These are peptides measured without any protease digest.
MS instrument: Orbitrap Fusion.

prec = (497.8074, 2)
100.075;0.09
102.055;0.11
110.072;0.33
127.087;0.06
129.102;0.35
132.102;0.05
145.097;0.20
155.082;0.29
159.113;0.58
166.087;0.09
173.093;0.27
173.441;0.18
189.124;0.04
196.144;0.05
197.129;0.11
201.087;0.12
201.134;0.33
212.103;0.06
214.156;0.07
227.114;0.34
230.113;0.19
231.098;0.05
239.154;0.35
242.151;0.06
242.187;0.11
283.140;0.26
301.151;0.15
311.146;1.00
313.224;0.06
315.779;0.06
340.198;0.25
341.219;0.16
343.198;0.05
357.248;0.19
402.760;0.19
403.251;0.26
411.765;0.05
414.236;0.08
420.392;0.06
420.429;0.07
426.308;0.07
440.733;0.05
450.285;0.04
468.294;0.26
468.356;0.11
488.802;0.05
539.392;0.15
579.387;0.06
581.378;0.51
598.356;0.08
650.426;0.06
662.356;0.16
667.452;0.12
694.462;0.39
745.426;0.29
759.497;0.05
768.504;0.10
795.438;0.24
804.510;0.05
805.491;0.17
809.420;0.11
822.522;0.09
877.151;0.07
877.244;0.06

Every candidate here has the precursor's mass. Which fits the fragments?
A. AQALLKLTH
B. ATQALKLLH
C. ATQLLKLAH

Candidate C. Number of matched b and y ions: 0 for A, 5 for B and 11 for C.

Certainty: secure
Labelled peaks: 110.072 [H immonium], 145.097 [a2], 155.082 [b2-H2O], 173.093 [b2], 227.114 [y2], 283.140 [b3-H2O], 301.151 [b3], 313.224 [int. KLA], 340.198 [y3], 343.198 [int. TQL], 403.251 [y7-NH3(2+)], 411.765 [y7(2+)], 414.236 [b4], 426.308 [int. LKLA], 450.285 [y4-H2O], 468.294 [y4], 468.356 [int. LLKL], 488.802 [precursor-H2O(2+)], 581.378 [y5], 694.462 [y6], 768.504 [b7], 805.491 [y7-NH3], 822.522 [y7]